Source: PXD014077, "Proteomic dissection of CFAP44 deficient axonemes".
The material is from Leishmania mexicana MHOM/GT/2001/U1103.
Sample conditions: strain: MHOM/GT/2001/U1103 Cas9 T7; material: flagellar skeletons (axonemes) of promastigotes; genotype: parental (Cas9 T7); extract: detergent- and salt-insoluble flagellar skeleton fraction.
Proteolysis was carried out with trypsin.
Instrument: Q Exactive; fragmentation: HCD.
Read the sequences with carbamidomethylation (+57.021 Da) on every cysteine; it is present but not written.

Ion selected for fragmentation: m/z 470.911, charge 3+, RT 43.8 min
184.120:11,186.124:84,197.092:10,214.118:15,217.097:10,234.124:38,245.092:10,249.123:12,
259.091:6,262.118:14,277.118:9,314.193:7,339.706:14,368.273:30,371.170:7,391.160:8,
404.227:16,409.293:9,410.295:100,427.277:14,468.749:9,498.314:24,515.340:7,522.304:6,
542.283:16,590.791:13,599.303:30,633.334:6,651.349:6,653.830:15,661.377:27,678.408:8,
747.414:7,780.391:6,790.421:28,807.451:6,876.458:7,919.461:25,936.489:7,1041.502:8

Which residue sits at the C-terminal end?
Arginine, R.

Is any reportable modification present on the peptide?
No, nothing to report.

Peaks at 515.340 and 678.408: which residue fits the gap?
The interval measures 163.068 and matches tyrosine (Y), residue mass 163.063.

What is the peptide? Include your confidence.
* NVNFEEYALRR (0.99)

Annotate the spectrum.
[(515.340, "y4"), (678.408, "y5"), (339.706, "y5 2+"), (807.451, "y6"), (404.227, "y6 2+"), (936.489, "y7"), (468.749, "y7 2+"), (542.283, "y8 2+"), (599.303, "y9 2+"), (214.118, "b2"), (314.193, "y2-NH3"), (427.277, "y3-NH3"), (498.314, "y4-NH3"), (661.377, "y5-NH3"), (790.421, "y6-NH3"), (919.461, "y7-NH3"), (590.791, "y9-NH3 2+"), (197.092, "b2-NH3"), (186.124, "a2"), (234.124, "internal NF-CO"), (249.123, "internal FE-CO"), (259.091, "internal EE"), (262.118, "internal NF"), (277.118, "internal FE"), (391.160, "internal NFE")]

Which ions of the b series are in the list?
b2.